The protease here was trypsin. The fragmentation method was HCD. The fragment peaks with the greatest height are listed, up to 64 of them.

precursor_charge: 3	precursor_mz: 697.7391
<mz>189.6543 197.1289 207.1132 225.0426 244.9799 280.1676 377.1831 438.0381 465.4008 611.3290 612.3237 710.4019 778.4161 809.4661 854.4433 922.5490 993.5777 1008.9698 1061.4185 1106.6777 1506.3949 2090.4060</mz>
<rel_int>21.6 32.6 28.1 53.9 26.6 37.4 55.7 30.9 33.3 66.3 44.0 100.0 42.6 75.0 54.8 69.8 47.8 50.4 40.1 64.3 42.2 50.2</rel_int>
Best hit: QPVSIPSYLLAIVVGHLER
Confidence: probable, 90%
PTMs: none
Theoretical neutral mass: 2090.1888 Da
Mass error: +3.2 ppm
Share of listed intensity explained: 48%
Bonds covered: 6 of 18
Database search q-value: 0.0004
Measured neutral mass: 2090.195 Da
Explained peaks: 611.33 = y5; 710.40 = y6 +V; 809.47 = y7 +V; 922.55 = y8 +I; 993.58 = y9 +A; 1106.68 = y10 +L; 854.44 = b8-H2O; 197.13 = int. PV